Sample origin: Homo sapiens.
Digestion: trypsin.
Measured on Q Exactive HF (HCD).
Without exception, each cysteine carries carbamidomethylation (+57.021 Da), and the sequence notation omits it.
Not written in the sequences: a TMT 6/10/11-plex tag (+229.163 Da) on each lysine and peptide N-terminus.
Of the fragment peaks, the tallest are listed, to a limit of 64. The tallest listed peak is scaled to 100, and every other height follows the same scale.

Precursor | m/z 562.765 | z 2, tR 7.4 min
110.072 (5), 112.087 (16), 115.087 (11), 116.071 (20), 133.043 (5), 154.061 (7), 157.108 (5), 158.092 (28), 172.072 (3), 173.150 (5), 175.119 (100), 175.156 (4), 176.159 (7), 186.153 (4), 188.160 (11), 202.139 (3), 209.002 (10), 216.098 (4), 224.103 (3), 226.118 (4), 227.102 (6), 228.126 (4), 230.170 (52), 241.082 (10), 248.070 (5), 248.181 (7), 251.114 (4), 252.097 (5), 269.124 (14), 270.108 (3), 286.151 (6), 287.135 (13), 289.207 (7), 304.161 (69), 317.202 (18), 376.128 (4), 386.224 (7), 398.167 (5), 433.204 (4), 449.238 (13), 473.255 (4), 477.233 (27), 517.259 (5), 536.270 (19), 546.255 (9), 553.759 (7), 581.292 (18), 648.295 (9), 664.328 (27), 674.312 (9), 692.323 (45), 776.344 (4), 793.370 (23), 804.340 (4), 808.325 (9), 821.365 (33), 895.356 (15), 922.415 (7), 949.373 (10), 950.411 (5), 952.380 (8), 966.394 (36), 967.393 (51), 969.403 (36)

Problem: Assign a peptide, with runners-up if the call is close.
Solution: {"SCSQEER": "firm"}

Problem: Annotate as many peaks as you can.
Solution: imm. R-NH3 at 112.087; imm. C(cam) at 133.043; y1-H2O at 157.108; y1-NH3 at 158.092; y1 at 175.119; SQ internal at 216.098; whole tag at 230.170; CS internal at 248.070; y2-H2O at 286.151; y2-NH3 at 287.135; a1 at 289.207; y2 at 304.161; b1 at 317.202; CSQ internal at 376.128; y3 at 433.204; a2 at 449.238; b2 at 477.233; a3 at 536.270; b3-H2O at 546.255; precursor-H2O++ at 553.759; y5 at 648.295; a4 at 664.328; b4-H2O at 674.312; b4 at 692.323; a5 at 793.370; b5-NH3 at 804.340; y6 at 808.325; b5 at 821.365; a6 at 922.415; b6 at 950.411

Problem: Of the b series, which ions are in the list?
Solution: b1, b2, b4, b5 and b6.

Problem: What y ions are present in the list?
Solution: y1, y2, y3, y5 and y6.